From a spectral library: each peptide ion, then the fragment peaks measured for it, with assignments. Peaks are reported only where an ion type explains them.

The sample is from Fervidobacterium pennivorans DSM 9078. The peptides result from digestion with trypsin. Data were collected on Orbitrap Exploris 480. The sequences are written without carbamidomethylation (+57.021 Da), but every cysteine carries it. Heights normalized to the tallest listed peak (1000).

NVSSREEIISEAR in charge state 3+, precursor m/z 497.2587
638.8273 [1000] (y11 2+)
186.1238 [571] (a2)
462.2301 [282] (y4)
246.1563 [280] (y2)
575.3132 [173] (y5)
175.1191 [145] (y1)
688.3574 [108] (y12 2+)
802.3701 [93] (b7)
214.1187 [76] (b2)
629.8278 [52] (y11-H2O 2+)
595.3104 [51] (y10 2+)
946.4807 [41] (y8)
158.0924 [35] (y1-NH3)
229.1300 [34] (y2-NH3)
375.2003 [34] (y3)
817.4331 [32] (y7)
915.4493 [31] (b8)
Conf.: firm, 99%